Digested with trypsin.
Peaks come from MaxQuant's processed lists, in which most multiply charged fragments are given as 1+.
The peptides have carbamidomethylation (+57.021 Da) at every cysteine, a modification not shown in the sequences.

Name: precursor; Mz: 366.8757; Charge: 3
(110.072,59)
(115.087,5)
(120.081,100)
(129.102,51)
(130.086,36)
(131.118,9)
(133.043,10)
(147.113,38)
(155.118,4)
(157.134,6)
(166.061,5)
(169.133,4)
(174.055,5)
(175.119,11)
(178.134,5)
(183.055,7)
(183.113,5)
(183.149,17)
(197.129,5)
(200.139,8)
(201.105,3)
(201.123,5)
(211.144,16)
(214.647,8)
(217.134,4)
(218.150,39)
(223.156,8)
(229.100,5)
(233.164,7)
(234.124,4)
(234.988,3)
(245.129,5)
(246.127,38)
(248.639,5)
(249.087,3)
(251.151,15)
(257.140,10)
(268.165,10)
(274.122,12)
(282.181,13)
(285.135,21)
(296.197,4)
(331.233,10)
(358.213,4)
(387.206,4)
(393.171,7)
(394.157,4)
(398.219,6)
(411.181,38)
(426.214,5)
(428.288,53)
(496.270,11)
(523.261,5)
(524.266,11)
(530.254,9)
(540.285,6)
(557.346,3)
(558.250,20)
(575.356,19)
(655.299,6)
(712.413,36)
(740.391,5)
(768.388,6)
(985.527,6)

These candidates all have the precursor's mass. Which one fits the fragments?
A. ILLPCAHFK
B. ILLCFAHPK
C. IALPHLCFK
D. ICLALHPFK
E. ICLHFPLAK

Choose E, ICLHFPLAK. Matching the b and y ions to the spectrum gives 2 for A, 2 for B, 2 for C, 5 for D and 12 for E.

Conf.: high, 99%
Explained peaks: 110.072 immonium H, 120.081 immonium F, 129.102 y1-H2O, 130.086 y1-NH3, 133.043 immonium C(cam), 147.113 y1, 183.149 internal PL-CO, 200.139 y2-H2O, 201.123 y2-NH3, 211.144 internal PL, 214.647 y4^2+, 217.134 internal FP-CO, 218.150 y2, 223.156 internal LH-CO, 245.129 internal FP, 246.127 a2, 251.151 internal LH, 257.140 internal HF-CO, 274.122 b2, 282.181 internal PLA, 285.135 internal HF, 331.233 y3, 358.213 internal FPL, 387.206 b3, 398.219 internal LHF, 411.181 internal CLH, 428.288 y4, 496.270 a4, 524.266 b4, 558.250 internal CLHF, 575.356 y5, 712.413 y6, 740.391 a6, 768.388 b6, 985.527 y8